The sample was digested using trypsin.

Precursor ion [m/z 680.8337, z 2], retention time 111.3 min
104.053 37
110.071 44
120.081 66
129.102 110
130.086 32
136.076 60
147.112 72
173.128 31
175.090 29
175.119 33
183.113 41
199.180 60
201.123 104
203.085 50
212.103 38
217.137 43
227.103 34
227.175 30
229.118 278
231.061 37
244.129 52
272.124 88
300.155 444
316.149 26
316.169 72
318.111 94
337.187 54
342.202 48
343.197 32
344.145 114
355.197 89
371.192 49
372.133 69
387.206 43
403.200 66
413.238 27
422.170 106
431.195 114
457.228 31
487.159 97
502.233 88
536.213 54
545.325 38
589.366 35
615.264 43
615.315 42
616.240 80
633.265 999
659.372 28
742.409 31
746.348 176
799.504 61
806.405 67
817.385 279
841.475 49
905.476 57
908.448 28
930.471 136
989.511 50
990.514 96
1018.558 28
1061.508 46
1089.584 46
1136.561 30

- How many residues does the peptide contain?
  The peptide has 12 residues.

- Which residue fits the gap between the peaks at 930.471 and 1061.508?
  A difference of 131.037 is observed; it matches methionine (M), residue mass 131.040.

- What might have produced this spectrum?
  LDAMIAIPNC(cam)DK, probability 0.99

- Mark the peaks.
  104.053 = immonium M, 129.102 = y1-H2O, 130.086 = y1-NH3, 147.112 = y1, 175.090 = int AM-CO, 201.123 = a2, 203.085 = int AM, 212.103 = int PN, 229.118 = b2, 244.129 = y2-H2O, 300.155 = b3, 316.169 = int AMI, 318.111 = int DAM, 372.133 = int PNC(cam), 387.206 = int AMIA, 403.200 = a4, 422.170 = y3, 431.195 = b4, 457.228 = y8-NH3^2, 487.159 = int PNC(cam)D, 536.213 = y4, 615.315 = b6, 616.240 = y5-NH3, 633.265 = y5, 746.348 = y6, 817.385 = y7, 930.471 = y8, 1061.508 = y9

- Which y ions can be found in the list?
  y1, y3, y4, y5, y6, y7, y8 and y9.

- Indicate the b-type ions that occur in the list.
  b2, b3, b4 and b6.

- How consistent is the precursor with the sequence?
  A theoretical m/z of 680.8336 puts the error at +0.1 ppm.